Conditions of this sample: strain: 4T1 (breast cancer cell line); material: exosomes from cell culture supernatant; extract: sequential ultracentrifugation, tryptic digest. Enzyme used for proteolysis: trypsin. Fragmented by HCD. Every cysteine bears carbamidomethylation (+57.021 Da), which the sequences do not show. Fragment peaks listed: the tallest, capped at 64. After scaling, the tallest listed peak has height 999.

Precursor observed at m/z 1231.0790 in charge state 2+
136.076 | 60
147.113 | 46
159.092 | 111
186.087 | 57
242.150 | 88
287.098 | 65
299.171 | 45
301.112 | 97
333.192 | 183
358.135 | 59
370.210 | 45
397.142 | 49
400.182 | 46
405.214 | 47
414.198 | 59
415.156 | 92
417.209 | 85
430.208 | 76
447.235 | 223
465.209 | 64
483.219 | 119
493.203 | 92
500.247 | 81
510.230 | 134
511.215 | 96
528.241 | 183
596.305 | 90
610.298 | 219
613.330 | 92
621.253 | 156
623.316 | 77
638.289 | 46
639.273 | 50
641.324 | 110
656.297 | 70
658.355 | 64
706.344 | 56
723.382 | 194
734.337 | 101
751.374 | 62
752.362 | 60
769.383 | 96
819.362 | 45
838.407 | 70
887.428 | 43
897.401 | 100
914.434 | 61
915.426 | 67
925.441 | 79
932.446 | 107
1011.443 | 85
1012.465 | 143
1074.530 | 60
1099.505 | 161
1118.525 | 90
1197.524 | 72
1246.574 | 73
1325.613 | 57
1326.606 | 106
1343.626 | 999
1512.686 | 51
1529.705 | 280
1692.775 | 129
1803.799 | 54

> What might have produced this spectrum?
LGGN[Deamidated]GQLQYWPFSSSDLYNWK
Est. probability: 0.90
Alternatives: nothing close

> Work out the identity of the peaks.
136.076 → imm. Y
147.113 → y1
159.092 → imm. W
186.087 → internal GQ
242.150 → internal QL
287.098 → internal GGN[Deamidated]G
299.171 → internal GQL
301.112 → internal N[Deamidated]GQ
333.192 → y2
358.135 → internal GN[Deamidated]GQ
370.210 → internal QLQ
400.182 → b5
405.214 → internal LQY
414.198 → internal N[Deamidated]GQL
430.208 → y3-NH3
447.235 → y3
500.247 → a6
510.230 → b6-H2O
511.215 → b6-NH3
528.241 → b6
610.298 → y4
613.330 → a7
621.253 → internal PFSSSD
623.316 → b7-H2O
641.324 → b7
723.382 → y5
751.374 → b8-H2O
752.362 → b8-NH3
769.383 → b8
838.407 → y6
914.434 → b9-H2O
915.426 → b9-NH3
925.441 → y7
932.446 → b9
1012.465 → y8
1099.505 → y9
1118.525 → b10
1246.574 → y10
1325.613 → y11-H2O
1326.606 → y11-NH3
1343.626 → y11
1512.686 → y12-NH3
1529.705 → y12
1692.775 → y13
1803.799 → y14-NH3